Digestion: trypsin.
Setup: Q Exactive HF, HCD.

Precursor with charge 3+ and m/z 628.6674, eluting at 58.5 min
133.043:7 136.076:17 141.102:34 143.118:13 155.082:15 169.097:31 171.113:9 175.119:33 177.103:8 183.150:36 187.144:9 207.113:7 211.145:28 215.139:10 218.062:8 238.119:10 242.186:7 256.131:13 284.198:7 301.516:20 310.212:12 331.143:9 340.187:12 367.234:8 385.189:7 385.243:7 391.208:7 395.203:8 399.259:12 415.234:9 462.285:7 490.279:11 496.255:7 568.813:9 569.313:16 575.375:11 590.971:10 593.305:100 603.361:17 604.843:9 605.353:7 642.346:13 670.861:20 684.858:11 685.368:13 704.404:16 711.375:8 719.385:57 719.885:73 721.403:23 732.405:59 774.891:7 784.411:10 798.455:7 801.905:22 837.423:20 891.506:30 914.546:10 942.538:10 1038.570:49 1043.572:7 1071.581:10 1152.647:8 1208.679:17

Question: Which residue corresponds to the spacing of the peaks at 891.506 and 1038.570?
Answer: Between the peaks lies a gap of 147.064, matching phenylalanine (F), for which the residue mass is 147.068.

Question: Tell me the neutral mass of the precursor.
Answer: Multiplying (m/z − 1.00728) by 3 gives a neutral mass of 1882.980 Da.

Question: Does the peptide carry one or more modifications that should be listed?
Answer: Yes, it has carbamidomethylation on C6.

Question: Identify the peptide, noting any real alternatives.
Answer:
- IPASFC(+57.02)GIFGLKPTYGR (0.99)

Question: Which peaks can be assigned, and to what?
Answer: 133.043 is immonium C(cam), 136.076 is immonium Y, 175.119 is y1, 183.150 is a2, 211.145 is b2, 238.119 is internal-PAS-H2O, 256.131 is internal-PAS, 331.143 is internal-C(+57.02)GI, 395.203 is y3, 496.255 is y4, 590.971 is y16+++, 593.305 is y5, 604.843 is y11++, 684.858 is y12++, 721.403 is y6, 801.905 is y14++, 837.423 is y15++, 891.506 is y8, 1038.570 is y9, 1208.679 is y11
Probably mixed in: SRFVIEPLEPGFGYTLGNSLRR (4+, m/z 627.84): 391.208 is b3, 490.279 is b4, 603.361 is b5, 732.405 is b6, 942.538 is b8, 1071.581 is b9